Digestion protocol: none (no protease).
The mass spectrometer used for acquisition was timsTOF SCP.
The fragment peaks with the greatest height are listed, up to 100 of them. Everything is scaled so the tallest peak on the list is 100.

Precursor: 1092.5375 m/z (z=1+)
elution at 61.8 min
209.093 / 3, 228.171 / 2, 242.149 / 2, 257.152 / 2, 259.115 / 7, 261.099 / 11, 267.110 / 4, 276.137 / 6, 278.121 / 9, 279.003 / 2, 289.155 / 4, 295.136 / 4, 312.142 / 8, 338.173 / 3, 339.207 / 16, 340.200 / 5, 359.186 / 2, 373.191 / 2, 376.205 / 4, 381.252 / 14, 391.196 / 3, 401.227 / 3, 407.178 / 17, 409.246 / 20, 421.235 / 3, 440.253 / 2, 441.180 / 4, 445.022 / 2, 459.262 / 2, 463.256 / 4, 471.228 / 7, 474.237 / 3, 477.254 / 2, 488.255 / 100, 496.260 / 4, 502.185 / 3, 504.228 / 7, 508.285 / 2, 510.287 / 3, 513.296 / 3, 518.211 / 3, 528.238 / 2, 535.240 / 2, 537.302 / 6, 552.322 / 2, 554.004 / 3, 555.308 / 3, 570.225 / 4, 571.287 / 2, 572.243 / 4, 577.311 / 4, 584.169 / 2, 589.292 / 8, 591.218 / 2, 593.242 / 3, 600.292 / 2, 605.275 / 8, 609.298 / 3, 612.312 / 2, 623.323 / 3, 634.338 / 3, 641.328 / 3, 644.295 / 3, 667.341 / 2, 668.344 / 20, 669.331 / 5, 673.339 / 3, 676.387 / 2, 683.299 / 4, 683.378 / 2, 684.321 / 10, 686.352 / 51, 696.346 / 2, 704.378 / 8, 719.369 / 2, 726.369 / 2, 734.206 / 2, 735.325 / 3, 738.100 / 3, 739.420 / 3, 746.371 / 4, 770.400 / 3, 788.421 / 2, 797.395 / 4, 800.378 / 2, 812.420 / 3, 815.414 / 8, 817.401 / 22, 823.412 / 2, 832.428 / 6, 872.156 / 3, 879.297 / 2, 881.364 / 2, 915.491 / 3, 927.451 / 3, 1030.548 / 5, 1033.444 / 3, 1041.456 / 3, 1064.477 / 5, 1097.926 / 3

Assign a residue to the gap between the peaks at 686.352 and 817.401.
Peak-to-peak difference 131.049; matches methionine (M), residue mass 131.040.

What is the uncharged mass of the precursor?
Subtract 1.00728 from the m/z and multiply the result by 1: 1091.530 Da.

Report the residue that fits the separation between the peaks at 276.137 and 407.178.
Observed 131.041, residue mass 131.040, matched to methionine (M).

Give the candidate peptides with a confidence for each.
FQMPTPIQM (confidence 99%)

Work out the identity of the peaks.
int. IQ (242.149), b2+ (276.137), y2+ (278.121), int. PIQ (339.207), y3-H2O+ (373.191), y3+ (391.196), b3+ (407.178), int. PTPI (409.246), int. TPIQ (440.253), y4-NH3+ (471.228), y4+ (488.255), b4+ (504.228), int. PTPIQ (537.302), y5-H2O+ (571.287), y5+ (589.292), b5+ (605.275), y6-H2O+ (668.344), y6-NH3+ (669.331), b6-H2O+ (684.321), y6+ (686.352), b7-H2O+ (797.395), y7-NH3+ (800.378), b7+ (815.414), y7+ (817.401), y8-H2O+ (927.451)

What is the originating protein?
Probable ATP-dependent RNA helicase DDX52 (DDX52, Q9Y2R4), residues 185 to 193.